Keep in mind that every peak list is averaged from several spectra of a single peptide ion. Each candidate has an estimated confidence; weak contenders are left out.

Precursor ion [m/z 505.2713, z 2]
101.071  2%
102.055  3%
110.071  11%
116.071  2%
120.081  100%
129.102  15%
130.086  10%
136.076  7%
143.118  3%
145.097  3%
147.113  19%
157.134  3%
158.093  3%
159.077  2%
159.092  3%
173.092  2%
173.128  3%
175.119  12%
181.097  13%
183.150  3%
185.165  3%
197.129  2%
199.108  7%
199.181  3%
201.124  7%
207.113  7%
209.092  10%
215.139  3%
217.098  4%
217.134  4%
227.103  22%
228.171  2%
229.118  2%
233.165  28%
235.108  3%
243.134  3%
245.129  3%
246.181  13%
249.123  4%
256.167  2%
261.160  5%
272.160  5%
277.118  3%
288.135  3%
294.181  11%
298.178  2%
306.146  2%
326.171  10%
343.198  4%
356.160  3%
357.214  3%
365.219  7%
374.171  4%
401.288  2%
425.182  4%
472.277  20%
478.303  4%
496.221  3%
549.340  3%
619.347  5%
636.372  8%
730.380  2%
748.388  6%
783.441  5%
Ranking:
1. EPFSALAFK: confident
Modified residues: none | Calculated monoisotopic mass: 1008.5280 Da | Backbone bonds with an ion: 7 of 8 | Protein's organism: Escherichia coli | Order taken from the database: E1-P2
Ions assigned:
101.071  2% <?>
102.055  3% <a1>
110.071  11% <?>
116.071  2% <?>
120.081  100% <imm. F>
129.102  15% <y1-H2O>
130.086  10% <y1-NH3>
136.076  7% <?>
143.118  3% <?>
145.097  3% <?>
147.113  19% <y1>
157.134  3% <?>
158.093  3% <?>
159.077  2% <int SA>
159.092  3% <?>
173.092  2% <?>
173.128  3% <?>
175.119  12% <?>
181.097  13% <?>
183.150  3% <?>
185.165  3% <?>
197.129  2% <?>
199.108  7% <a2>
199.181  3% <?>
201.124  7% <?>
207.113  7% <int FS-CO>
209.092  10% <b2-H2O>
215.139  3% <?>
217.098  4% <int FS-H2O>
217.134  4% <int PF-CO>
227.103  22% <b2>
228.171  2% <?>
229.118  2% <?>
233.165  28% <?>
235.108  3% <int FS>
243.134  3% <?>
245.129  3% <int PF>
246.181  13% <?>
249.123  4% <?>
256.167  2% <int ALA>
261.160  5% <?>
272.160  5% <int SAL>
277.118  3% <?>
288.135  3% <int FSA-H2O>
294.181  11% <y2>
298.178  2% <?>
306.146  2% <int FSA>
326.171  10% <?>
343.198  4% <int SALA>
356.160  3% <b3-H2O>
357.214  3% <?>
365.219  7% <y3>
374.171  4% <b3>
401.288  2% <?>
425.182  4% <?>
472.277  20% <?>
478.303  4% <y4>
496.221  3% <?>
549.340  3% <y5>
619.347  5% <y6-NH3>
636.372  8% <y6>
730.380  2% <?>
748.388  6% <?>
783.441  5% <y7>

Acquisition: Sample origin: Escherichia coli. Fragmentation technique: HCD.